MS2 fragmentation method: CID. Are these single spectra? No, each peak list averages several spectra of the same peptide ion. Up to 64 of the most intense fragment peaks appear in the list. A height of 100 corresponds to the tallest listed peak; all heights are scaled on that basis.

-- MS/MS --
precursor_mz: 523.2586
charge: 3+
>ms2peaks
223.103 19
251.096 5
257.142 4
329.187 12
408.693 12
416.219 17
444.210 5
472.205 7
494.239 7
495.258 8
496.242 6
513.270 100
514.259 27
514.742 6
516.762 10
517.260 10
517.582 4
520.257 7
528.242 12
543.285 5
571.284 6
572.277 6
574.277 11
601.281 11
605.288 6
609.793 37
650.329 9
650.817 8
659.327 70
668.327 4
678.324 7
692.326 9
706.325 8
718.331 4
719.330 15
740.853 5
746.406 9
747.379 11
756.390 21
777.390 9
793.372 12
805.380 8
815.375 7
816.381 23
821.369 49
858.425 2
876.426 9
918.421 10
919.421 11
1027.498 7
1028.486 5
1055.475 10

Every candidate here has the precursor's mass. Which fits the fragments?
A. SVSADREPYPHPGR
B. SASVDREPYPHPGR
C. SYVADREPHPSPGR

C fits best. Matched ions (b and y): 2 for A, 2 for B and 18 for C.

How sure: 99%
Ions assigned: 513.270 (y(5)); 659.327 (y(12)^2); 821.369 (b(7)); 609.793 (y(11)^2); 223.103 (a(2)); 416.219 (y(4)); 329.187 (y(3)); 793.372 (a(7)); 528.242 (b(9)^2); 747.379 (y(7)); 574.277 (y(10)^2); 601.281 (y(11)-17^2); 919.421 (b(8) 13C); 1055.475 (b(9)); 517.260 (y(9)^2 13C); 918.421 (b(8)); 516.762 (y(9)^2); 876.426 (y(8)); 650.329 (y(6)); 692.326 (b(6)); 650.817 (y(12)-17^2); 495.258 (y(5)-18); 494.239 (y(13)^3); 520.257 (internal-REPH); 472.205 (internal-ADRE); 496.242 (y(5)-17); 251.096 (b(2)); 740.853 (y(13)^2); 517.582 (parent-17^3); 257.142 (y(5)^2)